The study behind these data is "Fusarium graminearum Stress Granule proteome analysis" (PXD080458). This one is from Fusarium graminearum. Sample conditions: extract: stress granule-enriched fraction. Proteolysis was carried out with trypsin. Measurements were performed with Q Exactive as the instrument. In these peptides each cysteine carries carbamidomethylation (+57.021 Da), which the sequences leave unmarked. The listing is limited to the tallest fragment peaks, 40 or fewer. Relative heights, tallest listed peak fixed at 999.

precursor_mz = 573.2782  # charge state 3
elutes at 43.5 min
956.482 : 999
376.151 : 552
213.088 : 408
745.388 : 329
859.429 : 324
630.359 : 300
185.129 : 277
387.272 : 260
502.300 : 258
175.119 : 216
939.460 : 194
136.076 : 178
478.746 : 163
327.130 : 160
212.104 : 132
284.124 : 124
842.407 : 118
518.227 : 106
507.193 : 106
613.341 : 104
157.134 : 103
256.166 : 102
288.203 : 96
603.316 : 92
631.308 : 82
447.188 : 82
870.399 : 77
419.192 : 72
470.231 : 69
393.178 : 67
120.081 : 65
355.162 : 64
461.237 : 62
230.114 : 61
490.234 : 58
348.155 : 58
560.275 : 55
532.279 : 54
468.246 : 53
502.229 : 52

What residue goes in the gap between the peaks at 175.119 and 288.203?
Between the peaks lies a gap of 113.084, matching leucine or isoleucine (L/I), for which the residue mass is 113.084.

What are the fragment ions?
175.12 -> y1, 288.20 -> y2, 387.27 -> y3, 502.30 -> y4, 630.36 -> y5, 745.39 -> y6, 859.43 -> y7, 956.48 -> y8, 478.75 -> y8^2, 185.13 -> b2, 256.17 -> b3, 468.25 -> b5, 631.31 -> b6, 842.41 -> y7-NH3, 939.46 -> y8-NH3, 470.23 -> y8-NH3^2, 157.13 -> a2, 603.32 -> a6, 212.10 -> internal PN, 213.09 -> internal PD, 284.12 -> internal APD, 327.13 -> internal PND, 355.16 -> internal AAPD, 376.15 -> internal PDY, 447.19 -> internal APDY, 507.19 -> internal PDYM, 136.08 -> imm Y

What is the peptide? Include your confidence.
IAAPDYMPNDQDVLR (0.99)

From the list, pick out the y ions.
y1, y2, y3, y4, y5, y6, y7 and y8.